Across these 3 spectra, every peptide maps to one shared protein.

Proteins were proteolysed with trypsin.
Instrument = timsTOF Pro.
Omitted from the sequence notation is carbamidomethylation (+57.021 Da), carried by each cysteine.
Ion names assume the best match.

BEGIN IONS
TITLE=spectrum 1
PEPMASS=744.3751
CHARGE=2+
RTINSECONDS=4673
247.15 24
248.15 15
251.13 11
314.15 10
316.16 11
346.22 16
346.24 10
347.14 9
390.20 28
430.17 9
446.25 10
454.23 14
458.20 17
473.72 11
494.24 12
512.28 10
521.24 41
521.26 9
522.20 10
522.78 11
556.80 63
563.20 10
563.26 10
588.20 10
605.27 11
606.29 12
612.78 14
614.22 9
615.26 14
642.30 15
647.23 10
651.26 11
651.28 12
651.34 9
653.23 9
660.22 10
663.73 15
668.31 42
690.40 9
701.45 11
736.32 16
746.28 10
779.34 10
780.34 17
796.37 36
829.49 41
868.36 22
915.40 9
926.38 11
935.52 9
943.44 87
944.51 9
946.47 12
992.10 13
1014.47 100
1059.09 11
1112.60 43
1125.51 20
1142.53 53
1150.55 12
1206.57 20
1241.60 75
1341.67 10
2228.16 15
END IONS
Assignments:
b2 247.15
b3 346.22
y3 390.20
internal AFQF 494.24
y4 521.24
internal QFMD 522.20
y9-NH3++ 563.26
y10-NH3++ 612.78
y5-NH3 651.28
y5 668.31
y6-NH3 779.34
y6 796.37
y7 943.44
y8 1014.47
y9-NH3 1125.51
y9 1142.53
y10 1241.60
Best hit: FVVQAFQFMDQK
Est. probability: 99%

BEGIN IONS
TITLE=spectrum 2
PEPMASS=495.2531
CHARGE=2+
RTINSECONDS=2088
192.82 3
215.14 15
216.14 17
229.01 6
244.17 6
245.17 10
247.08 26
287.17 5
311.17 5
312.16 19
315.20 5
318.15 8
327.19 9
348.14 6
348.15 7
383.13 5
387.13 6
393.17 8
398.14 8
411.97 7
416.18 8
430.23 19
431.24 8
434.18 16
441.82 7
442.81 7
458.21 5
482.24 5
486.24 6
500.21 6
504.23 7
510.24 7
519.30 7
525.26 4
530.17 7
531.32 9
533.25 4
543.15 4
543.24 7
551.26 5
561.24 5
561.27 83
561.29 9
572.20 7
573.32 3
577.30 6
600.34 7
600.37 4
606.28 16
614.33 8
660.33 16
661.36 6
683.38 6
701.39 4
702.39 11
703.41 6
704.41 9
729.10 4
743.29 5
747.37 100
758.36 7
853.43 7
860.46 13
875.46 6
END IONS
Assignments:
a2 215.14
y2 244.17
internal MD 247.08
b3-H2O 312.16
y3 315.20
internal SVM 318.15
y4 430.23
precursor-H2O++ 486.24
y5 561.27
y6 660.33
y7 747.37
y8 860.46
Best hit: ELSVMDAPK
Est. probability: 99%

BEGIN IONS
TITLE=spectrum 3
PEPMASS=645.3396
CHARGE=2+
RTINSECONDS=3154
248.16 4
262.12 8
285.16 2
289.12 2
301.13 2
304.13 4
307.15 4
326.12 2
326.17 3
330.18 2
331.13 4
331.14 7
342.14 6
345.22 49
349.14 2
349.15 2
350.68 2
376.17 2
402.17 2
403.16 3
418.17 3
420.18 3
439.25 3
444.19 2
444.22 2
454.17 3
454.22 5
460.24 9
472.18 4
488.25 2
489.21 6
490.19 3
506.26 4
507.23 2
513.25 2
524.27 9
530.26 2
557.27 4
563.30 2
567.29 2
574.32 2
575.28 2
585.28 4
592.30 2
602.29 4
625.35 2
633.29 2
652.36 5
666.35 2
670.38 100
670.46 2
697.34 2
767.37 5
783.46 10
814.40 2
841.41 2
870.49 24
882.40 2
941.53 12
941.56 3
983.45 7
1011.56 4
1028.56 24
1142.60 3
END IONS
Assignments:
y2 248.16
b2 262.12
internal PLD 326.17
b3-H2O 331.14
y3 345.22
b3 349.15
b4-H2O 402.17
b4-NH3 403.16
b4 420.18
internal IPLD 439.25
y4 460.24
b5-H2O 489.21
b5-NH3 490.19
y10-NH3++ 506.26
b5 507.23
internal PLDPT 524.27
y11-NH3++ 563.30
b6-H2O 602.29
y6-H2O 652.36
y6 670.38
y7 783.46
y8 870.49
y9 941.53
y10-NH3 1011.56
y10 1028.56
y11 1142.60
Best hit: FNSASIPLDPTK
Est. probability: 99%

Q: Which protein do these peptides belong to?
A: Zona pellucida sperm-binding protein 4-like (LOC118492916, A0A8D0CNQ3, Sander lucioperca).

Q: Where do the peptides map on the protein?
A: ELSVMDAPK (136-144), FNSASIPLDPTK (263-274), FVVQAFQFMDQK (474-485).

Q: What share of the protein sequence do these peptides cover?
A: The covered part amounts to 33 of 508 residues (6%).